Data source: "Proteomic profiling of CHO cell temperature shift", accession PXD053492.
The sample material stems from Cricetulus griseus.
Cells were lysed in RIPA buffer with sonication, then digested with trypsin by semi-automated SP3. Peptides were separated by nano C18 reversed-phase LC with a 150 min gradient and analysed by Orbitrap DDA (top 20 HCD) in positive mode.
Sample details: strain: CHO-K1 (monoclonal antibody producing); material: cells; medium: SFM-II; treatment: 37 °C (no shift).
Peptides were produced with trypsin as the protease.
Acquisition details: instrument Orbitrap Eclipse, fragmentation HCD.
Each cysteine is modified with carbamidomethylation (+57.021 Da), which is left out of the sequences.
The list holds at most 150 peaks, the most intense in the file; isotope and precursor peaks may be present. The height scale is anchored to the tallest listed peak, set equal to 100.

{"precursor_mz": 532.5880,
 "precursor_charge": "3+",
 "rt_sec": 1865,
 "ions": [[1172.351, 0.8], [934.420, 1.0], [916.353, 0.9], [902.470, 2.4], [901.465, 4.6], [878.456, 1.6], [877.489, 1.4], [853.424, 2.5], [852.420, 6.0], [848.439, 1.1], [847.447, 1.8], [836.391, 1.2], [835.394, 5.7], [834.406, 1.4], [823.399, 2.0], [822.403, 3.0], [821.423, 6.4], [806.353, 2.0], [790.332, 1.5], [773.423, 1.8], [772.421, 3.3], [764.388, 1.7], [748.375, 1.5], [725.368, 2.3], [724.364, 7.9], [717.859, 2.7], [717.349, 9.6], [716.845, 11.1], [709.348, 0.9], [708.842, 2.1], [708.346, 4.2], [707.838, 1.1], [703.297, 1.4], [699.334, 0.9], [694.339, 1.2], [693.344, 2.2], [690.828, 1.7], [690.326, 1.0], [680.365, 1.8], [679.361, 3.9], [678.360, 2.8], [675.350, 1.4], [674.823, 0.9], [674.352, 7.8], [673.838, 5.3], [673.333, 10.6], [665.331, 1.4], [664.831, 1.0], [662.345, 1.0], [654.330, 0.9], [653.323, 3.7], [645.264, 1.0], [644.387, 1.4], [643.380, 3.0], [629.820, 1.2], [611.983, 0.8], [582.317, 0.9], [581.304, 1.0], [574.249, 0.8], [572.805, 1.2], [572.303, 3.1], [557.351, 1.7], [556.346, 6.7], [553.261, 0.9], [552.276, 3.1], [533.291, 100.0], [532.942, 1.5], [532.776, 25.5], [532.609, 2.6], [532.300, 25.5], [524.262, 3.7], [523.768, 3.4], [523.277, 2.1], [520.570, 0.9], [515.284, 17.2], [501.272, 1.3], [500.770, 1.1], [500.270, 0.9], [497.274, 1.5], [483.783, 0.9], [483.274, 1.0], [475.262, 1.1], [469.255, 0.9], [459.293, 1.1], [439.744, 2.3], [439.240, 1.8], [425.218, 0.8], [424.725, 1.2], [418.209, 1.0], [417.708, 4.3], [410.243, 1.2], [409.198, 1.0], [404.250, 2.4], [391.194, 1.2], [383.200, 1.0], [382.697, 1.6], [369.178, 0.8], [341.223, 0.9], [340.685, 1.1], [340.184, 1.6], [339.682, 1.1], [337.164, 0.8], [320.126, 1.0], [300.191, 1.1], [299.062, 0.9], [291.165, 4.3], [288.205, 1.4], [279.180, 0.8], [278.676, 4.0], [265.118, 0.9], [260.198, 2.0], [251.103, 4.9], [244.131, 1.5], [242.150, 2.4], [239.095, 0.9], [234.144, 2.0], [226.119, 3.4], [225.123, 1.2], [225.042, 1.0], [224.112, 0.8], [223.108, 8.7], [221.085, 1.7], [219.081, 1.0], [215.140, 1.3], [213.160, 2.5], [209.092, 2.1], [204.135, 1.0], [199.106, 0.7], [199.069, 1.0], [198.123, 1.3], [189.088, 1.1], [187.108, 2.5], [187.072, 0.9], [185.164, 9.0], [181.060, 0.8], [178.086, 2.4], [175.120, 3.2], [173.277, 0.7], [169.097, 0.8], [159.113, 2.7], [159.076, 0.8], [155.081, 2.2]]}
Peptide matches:
1. YSSDNKEESPGAALK (prob. 99%)
Precursor error: -3.3 ppm
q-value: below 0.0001
Measured neutral mass: 1594.742 Da
Residues whose order the peaks leave open: G11-A13, L14-K15
Identified fragments:
260.198 → y2 +LK
459.293 → y5 +GAA
556.346 → y6 +P
278.676 → y6^2+
643.380 → y7 +S
772.421 → y8 +E
901.465 → y9 +E
515.284 → y10^2+ +K
572.303 → y11^2+ +N
629.820 → y12^2+ +D
673.333 → y13^2+ +S
716.845 → y14^2+ +S
251.103 → b2 +YS
707.838 → y14-H2O^2+
320.126 → b3-H2O
223.108 → a2
226.119 → internal-PGA
410.243 → internal-PGAAL
224.112 → a2 isotope
279.180 → y6^2+ isotope
557.351 → y6 isotope
572.805 → y11^2+ isotope
644.387 → y7 isotope
673.838 → y13^2+ isotope
717.349 → y14^2+ isotope
773.423 → y8 isotope
902.470 → y9 isotope